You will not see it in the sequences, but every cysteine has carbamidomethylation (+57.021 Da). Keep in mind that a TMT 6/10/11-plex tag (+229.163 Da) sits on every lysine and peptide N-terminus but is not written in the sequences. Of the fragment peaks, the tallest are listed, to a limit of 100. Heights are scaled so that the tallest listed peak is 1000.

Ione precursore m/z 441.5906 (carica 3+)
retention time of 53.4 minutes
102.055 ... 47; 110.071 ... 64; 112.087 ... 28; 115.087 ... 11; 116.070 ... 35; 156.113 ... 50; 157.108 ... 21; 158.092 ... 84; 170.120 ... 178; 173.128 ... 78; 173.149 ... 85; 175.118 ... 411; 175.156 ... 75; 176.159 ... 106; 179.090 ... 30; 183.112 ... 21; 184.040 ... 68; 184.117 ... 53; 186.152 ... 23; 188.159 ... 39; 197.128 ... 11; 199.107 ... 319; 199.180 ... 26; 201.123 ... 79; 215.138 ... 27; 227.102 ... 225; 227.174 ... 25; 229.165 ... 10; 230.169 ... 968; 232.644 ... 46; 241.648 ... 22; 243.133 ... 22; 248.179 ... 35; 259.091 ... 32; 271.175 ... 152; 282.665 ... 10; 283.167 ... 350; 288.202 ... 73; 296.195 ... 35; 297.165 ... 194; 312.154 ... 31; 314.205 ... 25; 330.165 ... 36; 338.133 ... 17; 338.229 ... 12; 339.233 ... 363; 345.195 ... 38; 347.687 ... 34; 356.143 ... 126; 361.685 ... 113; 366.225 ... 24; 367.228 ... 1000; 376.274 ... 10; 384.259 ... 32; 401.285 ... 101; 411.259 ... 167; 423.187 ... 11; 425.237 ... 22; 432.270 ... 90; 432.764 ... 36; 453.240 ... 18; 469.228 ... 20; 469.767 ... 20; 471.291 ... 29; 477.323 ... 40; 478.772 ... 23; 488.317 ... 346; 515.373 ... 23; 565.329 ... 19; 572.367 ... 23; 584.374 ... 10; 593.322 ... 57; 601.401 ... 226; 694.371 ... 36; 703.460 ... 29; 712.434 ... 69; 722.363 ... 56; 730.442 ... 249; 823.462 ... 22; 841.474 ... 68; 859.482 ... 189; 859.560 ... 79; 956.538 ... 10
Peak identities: y1 +R 175.118, y2 +L 288.202, y3 +L 401.285, y4 +S 488.317, y5 +L 601.401, y6 +E 730.442, y7 +E 859.482, y8 +P 956.538, y8^2+ 478.772, b1 +H 367.228, b1^2+ 184.117, b2^2+ +P 232.644, b3 +E 593.322, b3^2+ 297.165, b4 +E 722.363, b4^2+ 361.685, y1-H2O 157.108, y1-NH3 158.092, y2-NH3 271.175, y3-NH3 384.259, y4-NH3 471.291, y5-NH3 584.374, y6-H2O 712.434, y7-H2O 841.474, y8-H2O^2+ 469.767, a1 339.233, a3 565.329, a4 694.371, int. LS-CO 173.128, int. LS-H2O 183.112, int. PE-CO 199.107, int. LL-CO 199.180, int. LS 201.123, int. EL-CO 215.138, int. PE 227.102, int. LL 227.174, int. EL 243.133, int. EE 259.091, int. LSL-H2O 296.195, int. ELS-H2O 312.154, int. LSL 314.205, int. ELS 330.165, int. PEE-H2O 338.133, int. PEE 356.143, int. PEEL 469.228, imm E 102.055, imm H 110.071, imm R-NH3 112.087, tag ion 230.169
Sequence: HPEELSLLR
How sure: 99%
Modifications: only the fixed ones; Molecular formula: C56[13C]4H100N15[15N]O17; Theoretical neutral mass: 1321.7557 Da; Precursor error: -4.3 ppm; Matched intensity: 78%; Backbone bonds with an ion: 8 of 8; Species: Mus musculus; Measured neutral mass: 1321.750 Da; Order not shown by the fragments: none

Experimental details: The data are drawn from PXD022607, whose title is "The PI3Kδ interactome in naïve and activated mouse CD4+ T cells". Species: Mus musculus. The sample: material: CD4+ T cell blasts; extract: streptavidin affinity purification; mixed: p110δ-AviTag vs control pull-down, unstimulated vs TCR-stimulated. The proteins had been digested by trypsin. Note that the data were acquired on Q Exactive Plus with HCD fragmentation.